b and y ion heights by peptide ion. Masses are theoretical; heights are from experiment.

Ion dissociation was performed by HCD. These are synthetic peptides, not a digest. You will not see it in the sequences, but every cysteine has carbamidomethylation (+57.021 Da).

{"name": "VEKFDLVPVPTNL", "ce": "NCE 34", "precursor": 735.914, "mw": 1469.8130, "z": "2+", "mz": [444.245, 246.145, 831.461, 229.118, 732.393, 640.366, 1027.582, 347.193, 504.282, 619.309, 928.514, 357.213, 543.314, 739.435, 132.102, 464.761, 686.380], "intensity": [999, 300, 220, 170, 120, 110, 110, 100, 90, 80, 70, 30, 30, 30, 20, 20, 10], "ion": ["y4+", "y2+", "b7+", "b2+", "b6+", "y6+", "b9+", "y3+", "b4+", "b5+", "b8+", "b3+", "y5+", "y7+", "y1+", "b8++", "y12++"]}

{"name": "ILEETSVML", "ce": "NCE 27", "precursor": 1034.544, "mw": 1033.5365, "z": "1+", "mz": [772.409, 586.308, 673.340, 903.449, 485.261, 356.218, 263.142, 227.175, 550.291], "intensity": [999, 666, 589, 589, 487, 230, 205, 179, 154], "ion": ["b7+", "b5+", "b6+", "b8+", "b4+", "b3+", "y2+", "b2+", "y5+"]}

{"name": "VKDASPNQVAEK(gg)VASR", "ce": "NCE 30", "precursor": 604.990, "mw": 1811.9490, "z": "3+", "mz": [874.474, 656.852, 840.421, 803.437, 420.714, 793.400, 432.257, 973.543, 674.394, 333.188, 700.368, 501.267, 262.151, 228.171, 437.741, 712.362, 857.448, 356.685, 175.119, 939.489, 337.701, 343.198, 414.235, 691.357, 470.248, 735.887, 1101.601, 487.275, 1010.527, 551.304, 1139.569, 1312.697, 299.663, 505.767, 608.326, 740.891, 776.410, 598.320], "intensity": [999, 549, 330, 320, 260, 250, 240, 240, 230, 220, 210, 150, 140, 130, 130, 130, 100, 80, 70, 70, 60, 60, 60, 60, 50, 50, 50, 40, 40, 30, 30, 30, 20, 20, 20, 20, 20, 10], "ion": ["y7+", "y11++", "b8+", "y6+", "b8++", "y14++", "y4+", "y8+", "y5+", "y3+", "y12++", "b5+", "y2+", "b2+", "y7++", "b7+", "y15++", "b7++", "y1+", "b9+", "y5++", "b3+", "b4+", "b12++", "b9++", "y13++", "y9+", "y8++", "b10+", "y9++", "b11+", "y11+", "b6++", "b10++", "y10++", "b13++", "b14++", "b6+"]}

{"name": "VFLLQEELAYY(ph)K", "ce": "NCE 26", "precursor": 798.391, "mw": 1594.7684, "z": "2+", "mz": [247.144, 360.228, 1236.555, 995.412, 1349.639, 553.206, 624.243, 1123.471, 390.142, 866.370, 675.323, 737.327, 473.312, 618.781, 748.857, 562.239, 601.371, 147.113, 1043.577, 859.456, 730.413, 972.540, 1496.707], "intensity": [999, 929, 829, 529, 490, 410, 390, 380, 280, 280, 270, 240, 150, 150, 140, 100, 90, 80, 80, 60, 50, 50, 20], "ion": ["b2+", "b3+", "y9+", "y7+", "y10+", "y3+", "y4+", "y8+", "y2+", "y6+", "y10++", "y5+", "b4+", "y9++", "y11++", "y8++", "b5+", "y1+", "b9+", "b7+", "b6+", "b8+", "y11+"]}

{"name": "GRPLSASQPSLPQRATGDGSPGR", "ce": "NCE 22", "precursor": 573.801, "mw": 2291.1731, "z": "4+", "mz": [748.384, 599.800, 499.259, 399.217, 797.426, 582.336, 699.858, 335.188, 656.342, 400.202, 547.801, 669.368, 291.672, 491.259, 447.743, 473.247, 511.299, 541.945, 645.295, 812.414, 1094.595], "intensity": [999, 489, 445, 217, 195, 109, 76, 65, 54, 43, 43, 43, 33, 33, 22, 22, 22, 11, 11, 11, 11], "ion": ["y15++", "y12++", "y15+++", "b8++", "b8+", "b6+", "y14++", "b7++", "y13++", "y12+++", "b11++", "b7+", "b6++", "b10++", "b9++", "y5+", "b5+", "y16+++", "y7+", "y16++", "b11+"]}